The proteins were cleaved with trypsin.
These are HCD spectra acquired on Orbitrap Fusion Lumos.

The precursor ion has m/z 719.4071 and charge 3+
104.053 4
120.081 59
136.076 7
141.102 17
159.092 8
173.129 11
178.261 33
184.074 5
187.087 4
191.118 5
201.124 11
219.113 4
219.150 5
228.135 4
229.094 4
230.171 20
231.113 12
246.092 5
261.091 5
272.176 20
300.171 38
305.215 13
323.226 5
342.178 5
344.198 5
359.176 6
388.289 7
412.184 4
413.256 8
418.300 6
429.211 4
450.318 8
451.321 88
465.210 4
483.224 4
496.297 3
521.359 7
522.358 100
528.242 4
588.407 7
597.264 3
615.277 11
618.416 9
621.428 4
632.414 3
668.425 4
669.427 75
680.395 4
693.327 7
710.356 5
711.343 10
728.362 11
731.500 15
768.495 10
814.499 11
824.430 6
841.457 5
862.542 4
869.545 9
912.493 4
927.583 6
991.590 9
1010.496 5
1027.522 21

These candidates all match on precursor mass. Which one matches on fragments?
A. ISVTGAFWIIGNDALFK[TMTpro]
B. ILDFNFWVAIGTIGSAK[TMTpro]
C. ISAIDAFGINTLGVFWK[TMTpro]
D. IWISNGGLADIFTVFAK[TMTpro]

Pick D, IWISNGGLADIFTVFAK[TMTpro]. b and y ions matched to peaks: 2 for A, 2 for B, 2 for C and 10 for D.

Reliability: very high
Ions assigned: 120.081: immonium F, 159.092: immonium W, 173.129: internal-IS-CO, 191.118: internal-FA-CO, 201.124: internal-IS, 219.113: internal-FA, 228.135: internal-GGL, 229.094: internal-NGG, 272.176: a2, 300.171: b2, 305.215: cleaved tag, 342.178: internal-NGGL, 413.256: b3, 451.321: y1, 522.358: y2, 669.427: y3, 711.343: b7-NH3, 768.495: y4, 824.430: b8-NH3, 841.457: b8, 869.545: y5, 912.493: b9, 1010.496: b10-NH3, 1027.522: b10